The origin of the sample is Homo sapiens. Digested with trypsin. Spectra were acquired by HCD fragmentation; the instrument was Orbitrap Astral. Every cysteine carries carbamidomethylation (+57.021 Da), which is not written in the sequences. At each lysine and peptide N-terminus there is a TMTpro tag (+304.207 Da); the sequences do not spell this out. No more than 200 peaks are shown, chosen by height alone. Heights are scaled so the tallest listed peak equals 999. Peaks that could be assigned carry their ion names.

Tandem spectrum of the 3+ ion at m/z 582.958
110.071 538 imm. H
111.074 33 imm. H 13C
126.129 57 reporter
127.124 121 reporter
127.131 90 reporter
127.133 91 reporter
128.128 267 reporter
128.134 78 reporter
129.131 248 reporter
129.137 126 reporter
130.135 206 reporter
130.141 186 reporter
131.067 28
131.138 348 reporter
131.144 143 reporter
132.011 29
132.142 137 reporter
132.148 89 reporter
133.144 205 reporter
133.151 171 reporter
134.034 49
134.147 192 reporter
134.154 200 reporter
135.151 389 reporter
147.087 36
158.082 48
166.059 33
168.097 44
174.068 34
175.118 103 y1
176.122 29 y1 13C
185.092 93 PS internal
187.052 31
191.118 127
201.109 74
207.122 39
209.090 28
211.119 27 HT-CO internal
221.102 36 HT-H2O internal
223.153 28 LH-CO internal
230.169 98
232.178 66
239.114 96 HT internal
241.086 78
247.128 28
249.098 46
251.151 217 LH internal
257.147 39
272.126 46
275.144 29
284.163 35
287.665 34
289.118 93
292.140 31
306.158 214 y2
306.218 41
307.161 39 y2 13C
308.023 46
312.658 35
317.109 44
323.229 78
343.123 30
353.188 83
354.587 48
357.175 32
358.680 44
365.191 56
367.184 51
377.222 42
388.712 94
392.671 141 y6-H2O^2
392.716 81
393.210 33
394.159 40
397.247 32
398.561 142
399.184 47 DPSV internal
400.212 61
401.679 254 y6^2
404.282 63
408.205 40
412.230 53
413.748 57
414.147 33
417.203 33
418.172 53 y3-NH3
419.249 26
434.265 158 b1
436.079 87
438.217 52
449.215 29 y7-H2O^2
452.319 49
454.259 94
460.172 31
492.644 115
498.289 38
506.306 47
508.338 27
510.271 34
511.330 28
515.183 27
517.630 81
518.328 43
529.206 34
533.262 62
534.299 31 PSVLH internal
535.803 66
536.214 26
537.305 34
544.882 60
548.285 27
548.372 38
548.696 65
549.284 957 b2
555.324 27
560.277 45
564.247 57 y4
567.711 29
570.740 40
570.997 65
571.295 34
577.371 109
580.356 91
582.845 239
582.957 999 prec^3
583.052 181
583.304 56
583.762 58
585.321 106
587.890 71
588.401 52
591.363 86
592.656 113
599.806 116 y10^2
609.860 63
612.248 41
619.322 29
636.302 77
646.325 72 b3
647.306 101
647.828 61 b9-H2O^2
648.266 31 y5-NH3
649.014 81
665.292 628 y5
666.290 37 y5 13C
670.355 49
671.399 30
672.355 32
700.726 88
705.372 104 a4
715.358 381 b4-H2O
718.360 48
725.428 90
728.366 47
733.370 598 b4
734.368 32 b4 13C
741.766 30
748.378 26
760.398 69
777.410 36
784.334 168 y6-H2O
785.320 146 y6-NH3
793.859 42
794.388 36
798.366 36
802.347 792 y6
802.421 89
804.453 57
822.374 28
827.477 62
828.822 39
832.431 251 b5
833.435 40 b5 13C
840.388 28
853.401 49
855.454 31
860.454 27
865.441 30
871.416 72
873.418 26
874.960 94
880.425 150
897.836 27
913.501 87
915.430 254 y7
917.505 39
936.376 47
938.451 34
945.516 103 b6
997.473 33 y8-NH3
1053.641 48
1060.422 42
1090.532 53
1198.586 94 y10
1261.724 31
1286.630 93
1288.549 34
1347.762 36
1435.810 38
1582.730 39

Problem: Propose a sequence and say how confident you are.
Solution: Q[Deamidated]DPSVLHTEEMR 0.98

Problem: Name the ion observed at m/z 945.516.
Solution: The ion b6 accounts for m/z 945.516: the first 6 residues (QDPSVL), charge 1+.

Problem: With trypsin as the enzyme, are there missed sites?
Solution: Zero missed sites.

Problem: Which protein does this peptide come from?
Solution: Putative protein FAM10A5 (ST13P5, Q8NFI4), residues 18 to 29; number of other genes with the same peptide: 1.

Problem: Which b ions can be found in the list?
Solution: b1, b2, b3, b4, b5 and b6.